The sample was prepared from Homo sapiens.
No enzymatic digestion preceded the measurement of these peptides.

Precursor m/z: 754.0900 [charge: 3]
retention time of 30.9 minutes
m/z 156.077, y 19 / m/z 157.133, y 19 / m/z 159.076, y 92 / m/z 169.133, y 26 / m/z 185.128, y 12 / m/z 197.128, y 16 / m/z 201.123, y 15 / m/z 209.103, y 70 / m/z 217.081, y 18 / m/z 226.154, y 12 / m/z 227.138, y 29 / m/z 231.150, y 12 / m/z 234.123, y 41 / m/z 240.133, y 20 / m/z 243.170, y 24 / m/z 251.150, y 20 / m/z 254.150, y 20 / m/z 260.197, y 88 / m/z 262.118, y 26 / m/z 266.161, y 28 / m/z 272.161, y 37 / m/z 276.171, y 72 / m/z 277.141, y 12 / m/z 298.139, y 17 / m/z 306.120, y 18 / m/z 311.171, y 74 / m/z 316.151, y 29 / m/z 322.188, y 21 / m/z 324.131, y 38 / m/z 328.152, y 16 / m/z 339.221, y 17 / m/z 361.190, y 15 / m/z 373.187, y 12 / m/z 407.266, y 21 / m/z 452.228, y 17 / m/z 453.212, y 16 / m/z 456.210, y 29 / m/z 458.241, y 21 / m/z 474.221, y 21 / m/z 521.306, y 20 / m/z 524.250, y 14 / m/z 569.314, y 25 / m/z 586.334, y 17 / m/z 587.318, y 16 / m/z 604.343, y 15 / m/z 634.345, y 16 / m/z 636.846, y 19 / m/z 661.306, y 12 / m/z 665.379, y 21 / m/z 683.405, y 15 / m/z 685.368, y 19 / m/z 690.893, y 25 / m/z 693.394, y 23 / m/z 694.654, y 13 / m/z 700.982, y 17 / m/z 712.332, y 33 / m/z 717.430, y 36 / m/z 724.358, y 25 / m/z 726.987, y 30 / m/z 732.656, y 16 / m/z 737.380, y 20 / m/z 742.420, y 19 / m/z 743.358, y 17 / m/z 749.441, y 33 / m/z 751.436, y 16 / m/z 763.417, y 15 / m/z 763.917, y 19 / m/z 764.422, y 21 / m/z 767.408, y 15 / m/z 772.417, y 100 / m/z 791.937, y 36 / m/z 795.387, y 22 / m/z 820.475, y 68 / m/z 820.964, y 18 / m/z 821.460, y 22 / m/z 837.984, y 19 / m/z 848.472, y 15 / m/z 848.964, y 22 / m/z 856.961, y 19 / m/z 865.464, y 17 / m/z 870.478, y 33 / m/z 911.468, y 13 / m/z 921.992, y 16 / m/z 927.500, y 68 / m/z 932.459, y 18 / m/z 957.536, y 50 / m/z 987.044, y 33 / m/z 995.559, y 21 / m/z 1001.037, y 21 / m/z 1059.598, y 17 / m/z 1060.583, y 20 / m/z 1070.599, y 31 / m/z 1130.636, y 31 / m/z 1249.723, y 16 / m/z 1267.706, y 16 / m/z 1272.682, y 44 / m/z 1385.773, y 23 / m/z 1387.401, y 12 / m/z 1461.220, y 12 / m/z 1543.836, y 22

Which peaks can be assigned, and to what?
  772.42 b14 2+
  159.08 b2
  260.20 y2
  311.17 internal PVN
  927.50 b17 2+
  272.16 b3
  717.43 y6
  870.48 b16 2+
  1070.60 y9-NH3
  1130.64 prec 2+
  316.15 internal LSD
  456.21 b5-H2O
  724.36 b7
  243.17 y2-NH3
  1543.84 b14
  795.39 b8
  474.22 b5
  665.38 b12 2+
  458.24 internal PVNF
  1001.04 b18 2+
  322.19 internal LHA
  407.27 y3
  764.42 b14-NH3 2+ isotope
  254.15 b3-H2O
  521.31 y4
  763.92 b14-NH3 2+
  932.46 b9
  586.33 internal PVNFK
  298.14 internal LSD-H2O
  587.32 b11 2+
  453.21 internal SDLH
  763.42 b14-H2O 2+
  361.19 internal VNF
  767.41 a8

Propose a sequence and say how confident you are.
SALSDLHAHKLRVDPVNFKL (99%)

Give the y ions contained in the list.
y2, y3, y4 and y6.

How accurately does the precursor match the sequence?
The calculated value is m/z 754.0902, and the resulting error is -0.3 ppm.

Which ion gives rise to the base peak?
Peak at m/z 772.417, assigned b14 2+: the first 14 residues (SALSDLHAHKLRVD), charge 2+.

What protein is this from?
Hemoglobin subunit alpha (HBA1, P69905), residues 82 to 101.